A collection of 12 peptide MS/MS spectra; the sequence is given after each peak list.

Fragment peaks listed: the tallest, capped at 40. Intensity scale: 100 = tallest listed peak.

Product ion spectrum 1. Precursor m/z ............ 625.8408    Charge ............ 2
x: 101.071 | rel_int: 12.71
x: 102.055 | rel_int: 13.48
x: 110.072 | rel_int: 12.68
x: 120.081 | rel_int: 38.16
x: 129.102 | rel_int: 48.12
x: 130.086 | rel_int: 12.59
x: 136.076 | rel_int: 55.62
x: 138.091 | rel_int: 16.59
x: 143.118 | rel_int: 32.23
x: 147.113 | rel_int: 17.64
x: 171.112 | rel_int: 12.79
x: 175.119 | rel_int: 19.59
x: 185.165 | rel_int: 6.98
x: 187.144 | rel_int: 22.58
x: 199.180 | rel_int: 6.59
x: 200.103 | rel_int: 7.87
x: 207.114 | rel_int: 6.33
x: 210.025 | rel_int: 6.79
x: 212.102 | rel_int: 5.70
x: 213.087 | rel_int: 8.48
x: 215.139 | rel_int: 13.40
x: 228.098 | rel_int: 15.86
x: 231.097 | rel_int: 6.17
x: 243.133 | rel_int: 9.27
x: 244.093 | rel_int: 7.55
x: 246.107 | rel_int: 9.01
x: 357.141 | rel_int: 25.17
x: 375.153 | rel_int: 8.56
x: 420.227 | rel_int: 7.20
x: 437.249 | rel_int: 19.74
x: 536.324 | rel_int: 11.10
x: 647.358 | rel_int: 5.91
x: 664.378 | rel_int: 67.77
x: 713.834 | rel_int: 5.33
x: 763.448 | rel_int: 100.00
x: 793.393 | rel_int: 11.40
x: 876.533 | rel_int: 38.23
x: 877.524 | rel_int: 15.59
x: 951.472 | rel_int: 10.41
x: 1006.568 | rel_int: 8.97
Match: SGTEIVQVYVR
Estimated probability: 99%
Could also be: none found
Elemental formula: C55H91N15O18
Fragment assignments: immonium Q at 101.071, immonium E at 102.055, immonium Y at 136.076, y1 at 175.119, int(TE-H2O) at 213.087, int(EI-CO) at 215.139, b3-H2O at 228.098, int(TE) at 231.097, int(EI) at 243.133, b3 at 246.107, b4-H2O at 357.141, b4 at 375.153, y3-NH3 at 420.227, y3 at 437.249, y4 at 536.324, y5-NH3 at 647.358, y5 at 664.378, y6 at 763.448, y7 at 876.533

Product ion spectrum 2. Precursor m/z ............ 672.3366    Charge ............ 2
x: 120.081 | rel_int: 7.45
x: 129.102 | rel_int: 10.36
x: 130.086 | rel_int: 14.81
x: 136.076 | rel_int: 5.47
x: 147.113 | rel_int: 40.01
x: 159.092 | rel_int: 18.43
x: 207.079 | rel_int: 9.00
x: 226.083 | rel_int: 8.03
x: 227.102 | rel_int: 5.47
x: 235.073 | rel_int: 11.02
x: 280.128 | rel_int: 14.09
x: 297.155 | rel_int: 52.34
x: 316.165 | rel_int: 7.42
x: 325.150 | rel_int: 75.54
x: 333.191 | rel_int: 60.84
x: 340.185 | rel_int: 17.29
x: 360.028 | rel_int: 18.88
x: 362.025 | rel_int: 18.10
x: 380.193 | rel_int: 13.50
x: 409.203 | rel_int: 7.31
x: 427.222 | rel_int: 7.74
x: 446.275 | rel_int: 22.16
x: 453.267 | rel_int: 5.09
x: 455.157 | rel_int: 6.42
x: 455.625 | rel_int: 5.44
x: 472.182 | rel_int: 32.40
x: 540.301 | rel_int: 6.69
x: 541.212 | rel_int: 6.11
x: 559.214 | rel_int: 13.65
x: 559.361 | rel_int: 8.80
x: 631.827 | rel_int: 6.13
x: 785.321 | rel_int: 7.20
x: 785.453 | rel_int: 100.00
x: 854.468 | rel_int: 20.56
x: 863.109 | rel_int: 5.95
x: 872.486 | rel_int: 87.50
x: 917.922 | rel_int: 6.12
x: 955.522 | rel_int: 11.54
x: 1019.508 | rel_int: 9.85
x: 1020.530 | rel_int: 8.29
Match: EEEIM[Oxidation]HILWK
Estimated probability: 90%
Could also be: none found
Elemental formula: C61H94N14O18S
Fragment assignments: y1-H2O at 129.102, y1-NH3 at 130.086, y1 at 147.113, immonium W at 159.092, y2-NH3 at 316.165, y2 at 333.191, y3 at 446.275, y4 at 559.361, b6 at 785.321

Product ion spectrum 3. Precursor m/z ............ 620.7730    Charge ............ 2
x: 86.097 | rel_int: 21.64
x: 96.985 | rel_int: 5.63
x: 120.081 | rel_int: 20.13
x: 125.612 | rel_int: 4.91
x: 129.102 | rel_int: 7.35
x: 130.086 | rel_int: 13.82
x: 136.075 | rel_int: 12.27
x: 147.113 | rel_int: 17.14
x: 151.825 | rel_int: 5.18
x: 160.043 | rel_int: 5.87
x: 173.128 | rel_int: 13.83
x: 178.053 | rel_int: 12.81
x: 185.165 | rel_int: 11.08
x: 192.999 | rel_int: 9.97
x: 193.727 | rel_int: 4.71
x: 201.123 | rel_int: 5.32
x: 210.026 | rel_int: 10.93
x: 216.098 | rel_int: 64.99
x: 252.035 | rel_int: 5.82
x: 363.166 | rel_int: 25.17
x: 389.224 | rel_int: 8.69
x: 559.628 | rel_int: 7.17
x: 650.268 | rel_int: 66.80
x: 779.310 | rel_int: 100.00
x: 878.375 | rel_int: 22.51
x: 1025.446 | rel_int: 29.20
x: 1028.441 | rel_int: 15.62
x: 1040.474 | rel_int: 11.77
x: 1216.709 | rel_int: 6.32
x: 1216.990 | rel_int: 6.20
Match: TNFVEGC[Carbamidomethyl]SNGR
Estimated probability: 90%
Could also be: none found
Elemental formula: C49H77N17O19S
Fragment assignments: immonium F at 120.081, b2 at 216.098, b3 at 363.166, y6 at 650.268, y7 at 779.310, y8 at 878.375, y9 at 1025.446

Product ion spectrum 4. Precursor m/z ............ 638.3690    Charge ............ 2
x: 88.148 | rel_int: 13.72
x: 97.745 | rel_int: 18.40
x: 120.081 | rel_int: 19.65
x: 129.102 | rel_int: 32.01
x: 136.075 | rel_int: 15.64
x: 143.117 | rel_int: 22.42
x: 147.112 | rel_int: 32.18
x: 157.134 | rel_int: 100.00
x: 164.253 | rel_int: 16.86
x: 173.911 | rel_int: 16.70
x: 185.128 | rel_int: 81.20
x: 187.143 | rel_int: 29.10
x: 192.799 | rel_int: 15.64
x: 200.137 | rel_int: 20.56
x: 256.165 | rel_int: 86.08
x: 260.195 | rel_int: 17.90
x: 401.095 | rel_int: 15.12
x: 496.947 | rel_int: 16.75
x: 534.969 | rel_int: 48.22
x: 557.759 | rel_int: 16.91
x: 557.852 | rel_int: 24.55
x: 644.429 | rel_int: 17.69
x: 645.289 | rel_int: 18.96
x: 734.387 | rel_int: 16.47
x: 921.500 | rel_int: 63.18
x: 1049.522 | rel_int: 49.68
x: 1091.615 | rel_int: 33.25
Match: ALAVYDNLGVLK
Estimated probability: 90%
Could also be: none found
Elemental formula: C59H98N14O17
Fragment assignments: y1-H2O at 129.102, immonium Y at 136.075, y1 at 147.112, a2 at 157.134, b2 at 185.128, b3 at 256.165, y2 at 260.195, y8 at 921.500, y10 at 1091.615

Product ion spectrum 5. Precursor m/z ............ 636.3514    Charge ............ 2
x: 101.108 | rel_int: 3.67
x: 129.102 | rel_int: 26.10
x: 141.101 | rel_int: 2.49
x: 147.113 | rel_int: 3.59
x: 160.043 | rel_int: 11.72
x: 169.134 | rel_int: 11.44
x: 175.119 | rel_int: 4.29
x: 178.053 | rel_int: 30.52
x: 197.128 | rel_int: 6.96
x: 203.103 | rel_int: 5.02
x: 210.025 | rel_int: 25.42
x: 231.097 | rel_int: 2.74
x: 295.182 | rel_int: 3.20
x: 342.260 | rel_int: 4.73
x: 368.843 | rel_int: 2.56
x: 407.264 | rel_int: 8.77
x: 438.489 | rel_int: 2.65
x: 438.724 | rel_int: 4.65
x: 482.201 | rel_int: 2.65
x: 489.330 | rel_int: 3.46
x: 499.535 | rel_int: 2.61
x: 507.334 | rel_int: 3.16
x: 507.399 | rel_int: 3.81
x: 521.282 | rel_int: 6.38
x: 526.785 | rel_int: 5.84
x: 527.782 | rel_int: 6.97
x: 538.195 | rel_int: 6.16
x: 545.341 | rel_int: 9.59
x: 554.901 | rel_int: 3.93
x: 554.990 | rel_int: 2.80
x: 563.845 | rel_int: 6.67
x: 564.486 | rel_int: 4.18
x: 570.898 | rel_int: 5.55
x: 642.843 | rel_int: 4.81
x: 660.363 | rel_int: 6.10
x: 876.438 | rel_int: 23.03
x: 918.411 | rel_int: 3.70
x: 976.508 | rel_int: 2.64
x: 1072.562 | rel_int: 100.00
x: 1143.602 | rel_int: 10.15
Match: KAIPTPATETSR
Estimated probability: 85%
Could also be: none found
Elemental formula: C54H94N16O19
Fragment assignments: a1 at 101.108, y1 at 175.119, y10-H2O^2 at 527.782, y10 at 1072.562, y11 at 1143.602

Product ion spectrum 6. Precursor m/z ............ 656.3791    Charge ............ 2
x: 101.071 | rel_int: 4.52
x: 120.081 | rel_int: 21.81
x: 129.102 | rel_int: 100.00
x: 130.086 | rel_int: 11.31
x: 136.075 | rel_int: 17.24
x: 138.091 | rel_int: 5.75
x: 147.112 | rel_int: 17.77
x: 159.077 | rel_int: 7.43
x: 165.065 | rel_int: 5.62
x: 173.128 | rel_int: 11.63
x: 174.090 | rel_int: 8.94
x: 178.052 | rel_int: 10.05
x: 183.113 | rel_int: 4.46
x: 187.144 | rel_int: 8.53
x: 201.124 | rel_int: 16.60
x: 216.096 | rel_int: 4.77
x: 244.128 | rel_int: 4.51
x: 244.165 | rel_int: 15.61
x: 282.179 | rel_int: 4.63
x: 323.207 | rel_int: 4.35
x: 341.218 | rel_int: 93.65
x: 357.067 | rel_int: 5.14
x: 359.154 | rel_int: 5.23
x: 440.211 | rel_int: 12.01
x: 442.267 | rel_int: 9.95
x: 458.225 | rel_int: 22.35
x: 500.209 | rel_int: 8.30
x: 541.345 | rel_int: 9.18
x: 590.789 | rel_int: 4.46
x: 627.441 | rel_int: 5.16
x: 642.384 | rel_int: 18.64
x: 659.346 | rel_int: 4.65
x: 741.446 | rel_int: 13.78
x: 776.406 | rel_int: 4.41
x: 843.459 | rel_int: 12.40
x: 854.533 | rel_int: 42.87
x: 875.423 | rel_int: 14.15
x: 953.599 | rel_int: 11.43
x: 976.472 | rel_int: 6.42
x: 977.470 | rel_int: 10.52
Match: DDKVLVTVTPPK
Estimated probability: 99%
Could also be: none found
Elemental formula: C59H102N14O19
Fragment assignments: y1-H2O at 129.102, y1-NH3 at 130.086, y1 at 147.112, int(VT-CO) at 173.128, int(VT-H2O) at 183.113, int(VT) at 201.124, int(DK) at 244.128, y2 at 244.165, y3-H2O at 323.207, y3 at 341.218, b3 at 359.154, b4-H2O at 440.211, y4 at 442.267, b4 at 458.225, y6 at 642.384, y7 at 741.446, y8 at 854.533, y9 at 953.599

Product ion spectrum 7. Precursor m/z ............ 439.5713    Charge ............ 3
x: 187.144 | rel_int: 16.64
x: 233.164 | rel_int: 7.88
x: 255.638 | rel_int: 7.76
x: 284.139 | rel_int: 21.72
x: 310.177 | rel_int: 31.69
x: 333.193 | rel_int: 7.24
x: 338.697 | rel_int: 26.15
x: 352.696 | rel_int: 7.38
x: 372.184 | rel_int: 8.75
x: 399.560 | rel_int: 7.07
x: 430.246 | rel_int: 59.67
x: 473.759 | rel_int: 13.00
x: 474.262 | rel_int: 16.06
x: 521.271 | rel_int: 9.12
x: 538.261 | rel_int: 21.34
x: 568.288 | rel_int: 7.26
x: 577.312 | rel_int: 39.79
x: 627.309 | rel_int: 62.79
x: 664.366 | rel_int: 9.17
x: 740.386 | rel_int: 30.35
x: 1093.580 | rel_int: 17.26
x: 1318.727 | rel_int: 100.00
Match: KQDPSALFPWK
Estimated probability: 99%
Could also be: none found
Elemental formula: C63H93N15O16
Fragment assignments: int(PW) at 284.139, y2 at 333.193, b3 at 372.184, y3 at 430.246, b5-H2O at 538.261, y4 at 577.312, b6 at 627.309, b7 at 740.386

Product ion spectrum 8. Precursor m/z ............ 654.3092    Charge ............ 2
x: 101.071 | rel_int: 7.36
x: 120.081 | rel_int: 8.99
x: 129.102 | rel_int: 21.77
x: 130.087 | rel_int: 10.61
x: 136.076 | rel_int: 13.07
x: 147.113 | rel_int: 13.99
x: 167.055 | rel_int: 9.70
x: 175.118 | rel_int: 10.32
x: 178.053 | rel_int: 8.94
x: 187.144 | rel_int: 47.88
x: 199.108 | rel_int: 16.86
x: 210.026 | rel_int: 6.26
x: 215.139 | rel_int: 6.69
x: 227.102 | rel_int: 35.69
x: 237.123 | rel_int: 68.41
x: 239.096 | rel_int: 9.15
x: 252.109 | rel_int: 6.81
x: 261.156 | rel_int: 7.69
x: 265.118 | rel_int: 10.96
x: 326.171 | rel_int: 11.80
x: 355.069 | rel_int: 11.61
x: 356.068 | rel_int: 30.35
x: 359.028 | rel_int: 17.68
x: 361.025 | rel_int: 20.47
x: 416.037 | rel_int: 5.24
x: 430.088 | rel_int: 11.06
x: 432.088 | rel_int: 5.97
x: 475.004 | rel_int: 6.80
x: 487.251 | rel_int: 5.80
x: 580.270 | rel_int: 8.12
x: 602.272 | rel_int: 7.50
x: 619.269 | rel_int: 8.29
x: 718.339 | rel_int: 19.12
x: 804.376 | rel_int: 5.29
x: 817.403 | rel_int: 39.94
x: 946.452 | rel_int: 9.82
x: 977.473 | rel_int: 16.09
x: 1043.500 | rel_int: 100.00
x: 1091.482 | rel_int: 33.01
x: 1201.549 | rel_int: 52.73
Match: TYPEVVNDENK
Estimated probability: 99%
Could also be: none found
Elemental formula: C56H86N14O22
Fragment assignments: y1-H2O at 129.102, y1-NH3 at 130.087, immonium Y at 136.076, y1 at 147.113, int(PE-CO) at 199.108, int(PE) at 227.102, a2 at 237.123, y2 at 261.156, b2 at 265.118, int(PEV) at 326.171, y5 at 619.269, y6 at 718.339, y7 at 817.403, y8 at 946.452, y9 at 1043.500

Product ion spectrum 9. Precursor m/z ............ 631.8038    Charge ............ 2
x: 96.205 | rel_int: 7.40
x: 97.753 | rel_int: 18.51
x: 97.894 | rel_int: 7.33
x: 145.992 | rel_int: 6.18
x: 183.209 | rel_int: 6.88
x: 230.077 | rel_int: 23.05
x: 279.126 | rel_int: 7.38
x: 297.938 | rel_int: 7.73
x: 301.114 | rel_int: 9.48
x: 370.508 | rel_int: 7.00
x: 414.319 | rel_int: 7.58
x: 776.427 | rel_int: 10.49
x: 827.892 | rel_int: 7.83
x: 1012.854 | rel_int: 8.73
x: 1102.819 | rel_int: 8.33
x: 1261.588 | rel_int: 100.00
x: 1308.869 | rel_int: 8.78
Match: DNAADPFDAKAK
Estimated probability: 90%
Could also be: none found
Elemental formula: C54H83N15O20
Fragment assignments: b2 at 230.077, b3 at 301.114, y7 at 776.427

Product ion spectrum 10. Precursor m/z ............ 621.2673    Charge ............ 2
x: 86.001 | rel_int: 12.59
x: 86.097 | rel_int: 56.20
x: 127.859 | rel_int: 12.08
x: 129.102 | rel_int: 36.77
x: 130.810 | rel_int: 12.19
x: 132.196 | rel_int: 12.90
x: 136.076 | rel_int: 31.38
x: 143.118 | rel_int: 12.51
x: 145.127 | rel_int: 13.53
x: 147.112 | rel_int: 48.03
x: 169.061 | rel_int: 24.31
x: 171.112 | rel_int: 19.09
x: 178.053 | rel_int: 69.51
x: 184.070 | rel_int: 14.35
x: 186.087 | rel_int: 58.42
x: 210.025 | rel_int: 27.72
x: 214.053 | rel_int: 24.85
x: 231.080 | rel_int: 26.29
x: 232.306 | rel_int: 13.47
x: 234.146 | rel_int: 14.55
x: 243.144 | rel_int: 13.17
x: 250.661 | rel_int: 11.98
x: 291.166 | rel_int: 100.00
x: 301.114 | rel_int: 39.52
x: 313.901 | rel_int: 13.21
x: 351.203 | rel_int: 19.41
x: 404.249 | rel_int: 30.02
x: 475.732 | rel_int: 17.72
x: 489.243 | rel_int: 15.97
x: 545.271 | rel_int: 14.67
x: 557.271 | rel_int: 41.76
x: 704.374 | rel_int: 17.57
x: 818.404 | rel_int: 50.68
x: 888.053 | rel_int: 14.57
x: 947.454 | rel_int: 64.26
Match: M[Oxidation]M[Oxidation]ENNWLGSK
Estimated probability: 99%
Could also be: none found
Elemental formula: C51H80N14O18S2
Fragment assignments: immonium L/I at 86.097, y1-H2O at 129.102, y1 at 147.112, b2-CH4SO at 231.080, y2 at 234.146, y3 at 291.166, y4 at 404.249, y6 at 704.374, y7 at 818.404, y8 at 947.454

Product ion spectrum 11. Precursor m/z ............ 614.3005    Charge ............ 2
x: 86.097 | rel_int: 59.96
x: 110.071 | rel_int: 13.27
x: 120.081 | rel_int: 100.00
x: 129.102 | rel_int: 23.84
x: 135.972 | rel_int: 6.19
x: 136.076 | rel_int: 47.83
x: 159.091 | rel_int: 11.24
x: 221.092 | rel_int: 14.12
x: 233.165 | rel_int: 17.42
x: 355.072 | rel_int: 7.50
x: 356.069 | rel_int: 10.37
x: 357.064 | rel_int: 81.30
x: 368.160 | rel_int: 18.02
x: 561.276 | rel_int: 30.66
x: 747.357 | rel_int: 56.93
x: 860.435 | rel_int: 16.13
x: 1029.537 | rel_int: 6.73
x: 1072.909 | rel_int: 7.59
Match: YGFIWGGNWK
Estimated probability: 90%
Could also be: none found
Elemental formula: C62H78N14O13
Fragment assignments: immonium L/I at 86.097, immonium F at 120.081, y1-H2O at 129.102, immonium Y at 136.076, immonium W at 159.091, b2 at 221.092, b3 at 368.160, y5 at 561.276, y6 at 747.357, y7 at 860.435

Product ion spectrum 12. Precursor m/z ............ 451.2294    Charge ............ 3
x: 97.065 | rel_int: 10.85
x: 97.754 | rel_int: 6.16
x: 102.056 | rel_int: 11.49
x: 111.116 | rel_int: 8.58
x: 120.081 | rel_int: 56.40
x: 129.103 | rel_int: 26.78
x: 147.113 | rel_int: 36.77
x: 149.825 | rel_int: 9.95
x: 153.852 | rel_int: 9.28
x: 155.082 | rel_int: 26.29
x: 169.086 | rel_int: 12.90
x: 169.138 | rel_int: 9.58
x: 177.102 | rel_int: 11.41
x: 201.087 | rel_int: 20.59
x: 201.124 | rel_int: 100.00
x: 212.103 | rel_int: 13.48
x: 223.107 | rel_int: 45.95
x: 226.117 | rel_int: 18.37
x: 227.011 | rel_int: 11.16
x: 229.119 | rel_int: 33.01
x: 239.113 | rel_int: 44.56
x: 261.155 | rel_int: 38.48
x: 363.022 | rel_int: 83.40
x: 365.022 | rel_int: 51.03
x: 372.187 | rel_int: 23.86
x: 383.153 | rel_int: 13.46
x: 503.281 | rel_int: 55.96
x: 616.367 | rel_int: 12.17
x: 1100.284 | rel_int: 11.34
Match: EAAEFTSLLENK
Estimated probability: 90%
Could also be: none found
Elemental formula: C59H94N14O22
Fragment assignments: a1 at 102.056, immonium F at 120.081, y1-H2O at 129.103, y1 at 147.113, b2 at 201.087, y2 at 261.155, y3-H2O at 372.187, b4-H2O at 383.153, y4 at 503.281, y5 at 616.367

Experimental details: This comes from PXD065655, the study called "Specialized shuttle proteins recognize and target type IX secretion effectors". The sample derives from Flavobacterium johnsoniae. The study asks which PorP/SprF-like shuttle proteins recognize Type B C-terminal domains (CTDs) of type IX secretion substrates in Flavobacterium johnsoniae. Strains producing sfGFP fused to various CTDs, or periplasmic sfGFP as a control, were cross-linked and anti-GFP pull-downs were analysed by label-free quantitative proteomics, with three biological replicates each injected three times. Proteins were digested with trypsin. The measurements were made on Q Exactive Plus. Fragment peaks have been charge-reduced to 1+ wherever their charge could be determined.